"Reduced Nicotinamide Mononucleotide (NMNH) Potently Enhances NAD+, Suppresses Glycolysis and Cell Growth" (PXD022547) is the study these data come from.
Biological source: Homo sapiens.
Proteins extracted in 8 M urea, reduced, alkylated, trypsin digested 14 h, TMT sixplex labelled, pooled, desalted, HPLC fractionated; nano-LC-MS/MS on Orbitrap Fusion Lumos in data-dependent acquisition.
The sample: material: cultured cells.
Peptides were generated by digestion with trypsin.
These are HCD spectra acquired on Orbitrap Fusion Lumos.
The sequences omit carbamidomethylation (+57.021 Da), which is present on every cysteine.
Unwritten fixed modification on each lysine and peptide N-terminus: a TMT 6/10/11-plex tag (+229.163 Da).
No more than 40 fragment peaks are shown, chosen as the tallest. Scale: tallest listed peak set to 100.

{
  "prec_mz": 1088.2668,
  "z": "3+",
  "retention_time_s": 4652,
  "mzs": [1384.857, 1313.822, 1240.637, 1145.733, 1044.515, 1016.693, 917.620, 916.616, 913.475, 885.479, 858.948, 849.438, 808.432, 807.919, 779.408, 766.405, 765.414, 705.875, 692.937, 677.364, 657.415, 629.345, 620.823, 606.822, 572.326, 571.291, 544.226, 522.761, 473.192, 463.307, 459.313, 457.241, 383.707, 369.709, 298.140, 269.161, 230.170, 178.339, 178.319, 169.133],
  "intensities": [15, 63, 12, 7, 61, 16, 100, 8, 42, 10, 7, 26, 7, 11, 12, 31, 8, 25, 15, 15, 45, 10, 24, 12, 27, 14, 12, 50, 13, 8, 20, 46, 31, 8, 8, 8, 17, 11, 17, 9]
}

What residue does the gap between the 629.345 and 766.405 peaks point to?
A gap of 137.060 fits histidine (H), residue mass 137.059.

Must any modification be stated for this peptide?
The answer is no.

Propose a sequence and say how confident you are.
LNDGHFMPVLGFGTYAPAEVPKSK
Confidence in the match: almost certain, 99%

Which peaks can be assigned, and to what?
tag ion (230.170), int(PAE) (298.140), b5 2+ (383.707), b6 2+ (457.241), y4 2+ (459.313), y2 (463.307), b7 2+ (522.761), b8 2+ (571.291), b3 (572.326), b9 2+ (620.823), b4 (629.345), y8 2+ (657.415), b10 2+ (677.364), y9 2+ (692.937), b11 2+ (705.875), b5 (766.405), b12 2+ (779.408), b13 2+ (807.919), b14-H2O 2+ (849.438), a6 (885.479), b6 (913.475), y4 (917.620), y5 (1016.693), b7 (1044.515), y6 (1145.733), b9 (1240.637), y8 (1313.822), y9 (1384.857)

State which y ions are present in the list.
y2, y4, y5, y6, y8 and y9.

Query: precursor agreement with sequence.
Compared with the calculated m/z (1088.2682), the error amounts to -1.3 ppm.

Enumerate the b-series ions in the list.
b3, b4, b5, b6, b7, b8, b9, b10, b11, b12 and b13.